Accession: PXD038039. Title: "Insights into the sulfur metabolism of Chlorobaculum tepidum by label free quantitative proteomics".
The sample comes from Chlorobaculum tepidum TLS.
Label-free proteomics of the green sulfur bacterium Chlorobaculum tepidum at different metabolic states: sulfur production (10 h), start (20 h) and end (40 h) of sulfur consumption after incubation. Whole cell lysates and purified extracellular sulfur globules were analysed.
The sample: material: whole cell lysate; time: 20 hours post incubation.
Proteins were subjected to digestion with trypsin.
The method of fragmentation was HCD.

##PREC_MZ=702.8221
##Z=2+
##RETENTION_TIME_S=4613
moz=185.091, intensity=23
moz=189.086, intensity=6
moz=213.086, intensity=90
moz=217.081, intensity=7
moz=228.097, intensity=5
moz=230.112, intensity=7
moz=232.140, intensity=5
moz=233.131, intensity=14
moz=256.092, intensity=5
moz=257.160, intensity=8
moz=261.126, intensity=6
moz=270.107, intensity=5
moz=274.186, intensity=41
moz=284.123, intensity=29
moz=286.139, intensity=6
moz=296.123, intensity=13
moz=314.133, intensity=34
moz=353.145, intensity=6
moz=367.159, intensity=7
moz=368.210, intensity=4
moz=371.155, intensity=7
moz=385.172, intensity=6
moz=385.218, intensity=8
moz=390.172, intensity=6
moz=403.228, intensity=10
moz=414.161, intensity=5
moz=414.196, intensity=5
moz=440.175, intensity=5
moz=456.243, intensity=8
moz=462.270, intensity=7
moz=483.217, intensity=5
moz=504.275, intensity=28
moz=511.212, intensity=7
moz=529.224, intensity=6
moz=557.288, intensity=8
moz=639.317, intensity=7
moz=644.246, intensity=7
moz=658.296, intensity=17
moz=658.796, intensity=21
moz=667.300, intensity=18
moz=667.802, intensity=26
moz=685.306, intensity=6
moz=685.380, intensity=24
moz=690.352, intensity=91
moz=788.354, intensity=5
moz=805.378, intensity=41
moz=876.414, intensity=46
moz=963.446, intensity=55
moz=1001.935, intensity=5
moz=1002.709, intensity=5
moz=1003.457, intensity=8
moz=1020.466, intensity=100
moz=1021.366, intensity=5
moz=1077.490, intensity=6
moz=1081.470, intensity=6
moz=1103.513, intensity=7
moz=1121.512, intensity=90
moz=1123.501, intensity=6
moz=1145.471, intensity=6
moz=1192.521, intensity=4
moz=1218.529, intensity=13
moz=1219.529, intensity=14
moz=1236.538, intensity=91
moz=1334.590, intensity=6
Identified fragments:
- 274.186: y2
- 403.228: y3
- 504.275: y4
- 690.352: y5
- 805.378: y6
- 876.414: y7
- 963.446: y8
- 1020.466: y9
- 1121.512: y10
- 1236.538: y11
- 667.300: y12(2+)
- 284.123: b3
- 385.172: b4
- 529.224: b6
- 257.160: y2-NH3
- 385.218: y3-H2O
- 788.354: y6-NH3
- 1103.513: y10-H2O
- 1218.529: y11-H2O
- 658.296: y12-H2O(2+)
- 367.159: b4-H2O
- 511.212: b6-H2O
- 185.091: int(PD-CO)
- 189.086: int(DT-CO)
- 213.086: int(PD)
- 217.081: int(DT)
- 296.123: int(PDT-H2O)
- 314.133: int(PDT)
- 371.155: int(PDTG)
- 658.796: y12-H2O(2+)+i
- 667.802: y12(2+)+i
- 1219.529: y11-H2O+i
Interpretation: APDTGSADWTEVR
Confidence: near certain
Close rivals: none
Mods: none; Error: -1.5 ppm; Explained intensity: 82%; Backbone bonds with an ion: 11 of 12; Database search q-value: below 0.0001; Protein: Glycine--tRNA ligase (glyQS, Q8KAB1); Organism: Chlorobaculum tepidum; Neutral mass: 1403.630 Da